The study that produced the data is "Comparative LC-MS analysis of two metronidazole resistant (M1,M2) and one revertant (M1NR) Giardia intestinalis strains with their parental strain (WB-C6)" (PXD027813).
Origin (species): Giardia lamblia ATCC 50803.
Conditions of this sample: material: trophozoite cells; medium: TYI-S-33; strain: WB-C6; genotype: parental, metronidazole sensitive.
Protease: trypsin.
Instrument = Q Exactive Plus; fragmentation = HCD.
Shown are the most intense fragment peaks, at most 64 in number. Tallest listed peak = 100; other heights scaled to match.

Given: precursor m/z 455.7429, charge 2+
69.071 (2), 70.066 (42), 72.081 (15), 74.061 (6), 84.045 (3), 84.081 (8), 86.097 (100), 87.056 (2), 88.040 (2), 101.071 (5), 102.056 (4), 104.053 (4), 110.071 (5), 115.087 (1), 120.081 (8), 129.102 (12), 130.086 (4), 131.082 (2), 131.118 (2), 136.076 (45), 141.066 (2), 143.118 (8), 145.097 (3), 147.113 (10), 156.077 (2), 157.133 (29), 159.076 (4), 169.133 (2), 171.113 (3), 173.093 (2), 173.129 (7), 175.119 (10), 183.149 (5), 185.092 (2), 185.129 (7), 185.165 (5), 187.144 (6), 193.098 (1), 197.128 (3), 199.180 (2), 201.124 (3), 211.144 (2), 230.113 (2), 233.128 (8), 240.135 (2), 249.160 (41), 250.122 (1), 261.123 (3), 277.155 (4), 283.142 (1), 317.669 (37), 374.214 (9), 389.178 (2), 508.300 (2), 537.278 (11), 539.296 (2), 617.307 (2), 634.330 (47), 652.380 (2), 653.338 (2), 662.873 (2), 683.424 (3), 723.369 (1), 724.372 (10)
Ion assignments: 175.119 y1, 634.330 y5, 317.669 y5^2, 277.155 b2, 537.278 b4, 617.307 y5-NH3, 249.160 a2, 183.149 int IP-CO, 211.144 int IP, 233.128 int PY-CO, 261.123 int PY, 70.066 Imm-P, 84.045 Imm-Q-NH3, 86.097 Imm-L/I, 101.071 Imm-Q, 136.076 Imm-Y
Proposed sequence: YIPYQAR 0.90
PTMs: none; Bonds covered: 3 of 6; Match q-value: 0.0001; Order not shown by the fragments: Y1-I2, P3-Y4, Q5-A6